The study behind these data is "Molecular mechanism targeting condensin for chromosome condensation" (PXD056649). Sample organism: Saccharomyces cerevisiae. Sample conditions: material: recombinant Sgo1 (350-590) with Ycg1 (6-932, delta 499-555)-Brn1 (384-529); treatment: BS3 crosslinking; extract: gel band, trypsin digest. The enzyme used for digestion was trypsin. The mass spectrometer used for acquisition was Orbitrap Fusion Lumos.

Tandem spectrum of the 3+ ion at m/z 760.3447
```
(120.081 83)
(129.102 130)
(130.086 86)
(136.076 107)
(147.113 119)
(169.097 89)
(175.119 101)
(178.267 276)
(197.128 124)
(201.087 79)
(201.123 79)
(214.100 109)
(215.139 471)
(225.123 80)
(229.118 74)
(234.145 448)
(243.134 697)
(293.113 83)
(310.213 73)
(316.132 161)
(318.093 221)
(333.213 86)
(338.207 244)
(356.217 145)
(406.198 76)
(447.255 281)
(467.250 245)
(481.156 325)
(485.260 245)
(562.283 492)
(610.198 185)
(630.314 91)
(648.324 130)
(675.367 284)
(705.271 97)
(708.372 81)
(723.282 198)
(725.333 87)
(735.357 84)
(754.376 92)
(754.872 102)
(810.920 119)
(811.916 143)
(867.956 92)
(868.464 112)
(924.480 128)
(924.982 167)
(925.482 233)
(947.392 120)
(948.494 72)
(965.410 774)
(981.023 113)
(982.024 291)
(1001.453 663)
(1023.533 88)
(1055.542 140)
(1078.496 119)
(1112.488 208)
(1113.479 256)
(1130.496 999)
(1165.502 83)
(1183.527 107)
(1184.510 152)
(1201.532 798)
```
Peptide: ELLEYSDDIAENDN(-nh3)LDNVSK [uncertain, 45%]; ELLEYSDDIAEN(-nh3)DNLDNVSK [outside chance, 30%]; something unlisted [outside chance, 25%]
Positional isomers that this scan does not fully resolve.
What each peak is for the leading candidate: 129.102 is y1-H2O, 130.086 is y1-NH3, 136.076 is imm(Y), 147.113 is y1, 201.087 is int AE, 201.123 is int DI-CO, 215.139 is a2, 225.123 is b2-H2O, 229.118 is int DI, 234.145 is y2, 243.134 is b2, 293.113 is int EY, 318.093 is int SDD, 333.213 is y3, 338.207 is b3-H2O, 356.217 is b3, 406.198 is int LEY, 447.255 is y4, 467.250 is b4-H2O, 481.156 is int YSDD, 485.260 is b4, 562.283 is y5, 630.314 is b5-H2O, 648.324 is b5, 675.367 is y6, 735.357 is b6, 754.376 is y7-H2O, 947.392 is b8-H2O, 965.410 is b8, 1001.453 is y9, 1078.496 is b9, 1112.488 is y10-H2O, 1113.479 is y10-NH3, 1130.496 is y10, 1183.527 is y11-H2O, 1184.510 is y11-NH3, 1201.532 is y11